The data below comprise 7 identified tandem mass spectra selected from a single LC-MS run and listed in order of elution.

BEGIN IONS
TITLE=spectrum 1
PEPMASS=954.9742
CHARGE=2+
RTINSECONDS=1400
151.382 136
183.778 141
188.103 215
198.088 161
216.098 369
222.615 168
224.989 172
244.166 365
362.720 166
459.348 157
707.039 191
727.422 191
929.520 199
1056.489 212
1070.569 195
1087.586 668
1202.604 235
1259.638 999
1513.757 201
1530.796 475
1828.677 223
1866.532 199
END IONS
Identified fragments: 244.17: y2; 727.42: y6; 929.52: y8; 1087.59: y10; 1202.60: y11; 1259.64: y12; 1530.80: y15; 216.10: b2; 1070.57: y10-NH3; 1513.76: y15-NH3; 198.09: b2-H2O; 188.10: a2
Suggested sequence: NTYGTLGDGTTTNNRVPK
Match confidence: fairly confident
Other candidates: none found

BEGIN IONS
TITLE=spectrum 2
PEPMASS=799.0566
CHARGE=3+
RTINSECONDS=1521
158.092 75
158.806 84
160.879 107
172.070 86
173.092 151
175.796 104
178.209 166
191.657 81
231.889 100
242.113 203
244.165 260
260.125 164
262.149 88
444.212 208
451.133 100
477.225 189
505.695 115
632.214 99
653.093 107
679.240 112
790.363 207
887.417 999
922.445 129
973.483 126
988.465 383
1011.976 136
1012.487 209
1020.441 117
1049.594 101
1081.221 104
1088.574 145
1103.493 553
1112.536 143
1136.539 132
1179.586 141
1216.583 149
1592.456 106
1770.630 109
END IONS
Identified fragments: 477.23: y5; 790.36: y8; 887.42: y9; 444.21: y9 2+; 988.47: y10; 1103.49: y11; 1216.58: y12; 1011.98: y18 2+; 173.09: b2; 260.13: b3; 922.45: b8; 1179.59: b10; 158.09: y1-NH3; 242.11: b3-H2O; 172.07: internal GGG; 1012.49: y18 2+ iso1
Suggested sequence: TASIYKEEEKLDTPGQQGGGMR
Match confidence: fairly confident
Other candidates: none found

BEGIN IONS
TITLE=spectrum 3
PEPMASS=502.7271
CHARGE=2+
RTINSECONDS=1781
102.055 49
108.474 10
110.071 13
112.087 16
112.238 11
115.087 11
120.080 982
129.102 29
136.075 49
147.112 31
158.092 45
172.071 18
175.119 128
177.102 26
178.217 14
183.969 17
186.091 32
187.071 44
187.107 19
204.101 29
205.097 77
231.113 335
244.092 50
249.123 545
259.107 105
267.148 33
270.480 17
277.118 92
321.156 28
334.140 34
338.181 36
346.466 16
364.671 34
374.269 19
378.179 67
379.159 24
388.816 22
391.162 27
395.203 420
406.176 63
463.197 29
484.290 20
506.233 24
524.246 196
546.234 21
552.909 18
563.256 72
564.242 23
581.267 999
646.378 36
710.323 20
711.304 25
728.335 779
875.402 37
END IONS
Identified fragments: 175.12: y1; 338.18: y2; 395.20: y3; 524.25: y4; 581.27: y5; 728.34: y6; 364.67: y6 2+; 875.40: y7; 277.12: b2; 158.09: y1-NH3; 321.16: y2-NH3; 378.18: y3-NH3; 506.23: y4-H2O; 563.26: y5-H2O; 564.24: y5-NH3; 710.32: y6-H2O; 711.30: y6-NH3; 259.11: b2-H2O; 406.18: b3-H2O; 463.20: b4-H2O; 102.06: a1; 249.12: a2; 177.10: internal FG-CO; 187.07: internal GE; 205.10: internal FG; 244.09: internal GEG; 334.14: internal FGE; 391.16: internal FGEG; 112.09: imm(R-NH3); 120.08: imm(F); 136.08: imm(Y)
Suggested sequence: EFFGEGYR
Match confidence: confident
Other candidates: none found

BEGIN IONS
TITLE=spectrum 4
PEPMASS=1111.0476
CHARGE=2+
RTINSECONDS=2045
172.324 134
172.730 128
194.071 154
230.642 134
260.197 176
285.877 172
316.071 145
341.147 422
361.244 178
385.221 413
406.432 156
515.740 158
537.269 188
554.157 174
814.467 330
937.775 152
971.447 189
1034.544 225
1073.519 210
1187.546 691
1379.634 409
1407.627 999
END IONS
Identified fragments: 260.20: y2; 361.24: y3; 814.47: y7; 1034.54: y9; 385.22: b3; 1187.55: b10; 1407.63: b12; 1379.63: a12; 341.15: internal PNE
Suggested sequence: RLDGSTQWQDGYPNELTIK
Match confidence: fairly confident
Other candidates: none found

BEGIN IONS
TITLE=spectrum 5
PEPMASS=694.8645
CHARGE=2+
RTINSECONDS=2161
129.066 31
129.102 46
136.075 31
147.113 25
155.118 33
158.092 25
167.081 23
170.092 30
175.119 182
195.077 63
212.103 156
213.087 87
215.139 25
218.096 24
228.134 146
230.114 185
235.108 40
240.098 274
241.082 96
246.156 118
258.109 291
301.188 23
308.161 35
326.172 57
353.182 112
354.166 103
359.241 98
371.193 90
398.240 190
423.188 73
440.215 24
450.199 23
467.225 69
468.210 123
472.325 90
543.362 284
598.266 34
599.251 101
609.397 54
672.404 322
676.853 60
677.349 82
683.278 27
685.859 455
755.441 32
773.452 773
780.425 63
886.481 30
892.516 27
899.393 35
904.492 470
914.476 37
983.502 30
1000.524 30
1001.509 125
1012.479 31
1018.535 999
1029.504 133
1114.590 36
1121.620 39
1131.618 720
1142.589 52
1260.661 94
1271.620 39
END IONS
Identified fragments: 175.12: y1; 246.16: y2; 359.24: y3; 472.33: y4; 543.36: y5; 672.40: y6; 773.45: y7; 904.49: y8; 1018.54: y9; 1131.62: y10; 1260.66: y11; 258.11: b2; 371.19: b3; 158.09: y1-NH3; 755.44: y7-H2O; 886.48: y8-H2O; 1000.52: y9-H2O; 1001.51: y9-NH3; 1114.59: y10-NH3; 240.10: b2-H2O; 241.08: b2-NH3; 353.18: b3-H2O; 354.17: b3-NH3; 467.23: b4-H2O; 468.21: b4-NH3; 598.27: b5-H2O; 599.25: b5-NH3; 899.39: b8-H2O; 1012.48: b9-H2O; 230.11: a2; 685.86: precursor-H2O 2+; 228.13: internal IN
Suggested sequence: QEINMTEALIAR
Match confidence: confident
Other candidates: none found

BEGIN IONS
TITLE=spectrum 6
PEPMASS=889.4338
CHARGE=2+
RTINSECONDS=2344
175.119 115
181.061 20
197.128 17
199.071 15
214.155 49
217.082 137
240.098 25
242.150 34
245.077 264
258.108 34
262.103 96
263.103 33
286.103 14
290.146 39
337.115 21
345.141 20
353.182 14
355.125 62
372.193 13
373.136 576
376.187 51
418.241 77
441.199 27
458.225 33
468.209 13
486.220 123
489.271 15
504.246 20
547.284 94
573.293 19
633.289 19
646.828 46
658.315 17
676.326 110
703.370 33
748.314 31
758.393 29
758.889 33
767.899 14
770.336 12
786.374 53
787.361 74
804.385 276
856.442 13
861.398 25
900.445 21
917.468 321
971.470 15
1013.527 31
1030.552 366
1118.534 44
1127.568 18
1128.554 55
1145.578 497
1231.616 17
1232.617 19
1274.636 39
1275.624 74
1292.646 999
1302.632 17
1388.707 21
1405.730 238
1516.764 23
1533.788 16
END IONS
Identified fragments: 175.12: y1; 290.15: y2; 418.24: y3; 547.28: y4; 676.33: y5; 804.39: y6; 917.47: y7; 1030.55: y8; 1145.58: y9; 573.29: y9 2+; 1292.65: y10; 646.83: y10 2+; 1405.73: y11; 703.37: y11 2+; 1533.79: y12; 245.08: b2; 373.14: b3; 486.22: b4; 633.29: b5; 748.31: b6; 861.40: b7; 658.32: y5-H2O; 786.37: y6-H2O; 787.36: y6-NH3; 900.45: y7-NH3; 1013.53: y8-NH3; 1127.57: y9-H2O; 1128.55: y9-NH3; 1274.64: y10-H2O; 1275.62: y10-NH3; 1388.71: y11-NH3; 1516.76: y12-NH3; 758.39: y12-H2O 2+; 758.89: y12-NH3 2+; 355.13: b3-H2O; 468.21: b4-H2O; 217.08: a2; 345.14: a3; 458.23: a4; 214.16: internal QI-CO; 240.10: internal EQ-H2O; 242.15: internal QI; 258.11: internal EQ; 263.10: internal FD; 376.19: internal IFD; 489.27: internal IFDL; 504.25: internal QIFD
Suggested sequence: DEQIFDLIQEEKDR
Match confidence: confident
Other candidates: none found

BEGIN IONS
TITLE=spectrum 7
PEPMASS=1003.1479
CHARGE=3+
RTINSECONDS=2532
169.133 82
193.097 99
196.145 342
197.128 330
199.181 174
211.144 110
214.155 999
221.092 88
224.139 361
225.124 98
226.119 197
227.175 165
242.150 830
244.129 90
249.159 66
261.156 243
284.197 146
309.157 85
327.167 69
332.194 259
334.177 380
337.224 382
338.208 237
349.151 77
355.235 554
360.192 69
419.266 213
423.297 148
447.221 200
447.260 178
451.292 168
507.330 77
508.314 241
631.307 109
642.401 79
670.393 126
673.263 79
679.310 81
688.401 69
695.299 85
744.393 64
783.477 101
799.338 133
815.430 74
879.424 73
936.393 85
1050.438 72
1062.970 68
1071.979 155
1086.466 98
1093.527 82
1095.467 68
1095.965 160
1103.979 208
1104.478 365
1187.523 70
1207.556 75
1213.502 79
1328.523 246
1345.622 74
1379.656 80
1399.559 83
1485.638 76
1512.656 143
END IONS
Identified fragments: 261.16: y2; 332.19: y3; 447.22: y4; 695.30: y6; 879.42: y8; 1103.98: y20 2+; 242.15: b2; 355.24: b3; 688.40: b6; 244.13: y2-NH3; 631.31: y6-CH4SO; 744.39: y7-CH4SO; 815.43: y8-CH4SO; 1207.56: y11-CH4SO; 1071.98: y20-CH4SO 2+; 1095.47: y20-NH3 2+; 224.14: b2-H2O; 225.12: b2-NH3; 337.22: b3-H2O; 338.21: b3-NH3; 451.29: b4-NH3; 507.33: b5-H2O; 508.31: b5-NH3; 670.39: b6-H2O; 783.48: b7-H2O; 214.16: a2; 193.10: internal GY-CO; 199.18: internal IL-CO; 211.14: internal IP; 221.09: internal GY; 226.12: internal PGA; 227.18: internal IL; 284.20: internal LIG; 327.17: internal PGAT; 334.18: internal IGY; 447.26: internal LIGY; 1095.97: y20-NH3 2+ iso1; 1104.48: y20 2+ iso1
Suggested sequence: QILIGYIPGATNGWDHNYDALTM[Oxidation]DANK
Match confidence: fairly confident
Other candidates: none found

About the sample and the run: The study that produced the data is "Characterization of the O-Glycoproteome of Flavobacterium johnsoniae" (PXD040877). The biological material was derived from Flavobacterium johnsoniae UW101. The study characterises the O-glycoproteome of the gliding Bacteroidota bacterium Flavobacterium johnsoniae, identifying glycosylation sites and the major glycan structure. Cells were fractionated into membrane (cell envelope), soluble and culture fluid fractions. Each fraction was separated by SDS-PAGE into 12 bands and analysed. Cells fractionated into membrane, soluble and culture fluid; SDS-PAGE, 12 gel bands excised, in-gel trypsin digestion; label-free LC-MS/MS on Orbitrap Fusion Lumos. Experimental condition: strain: UW101; extract: SDS-PAGE gel bands, trypsin digest. Proteolysis was carried out with trypsin. Spectra from Orbitrap Fusion Lumos.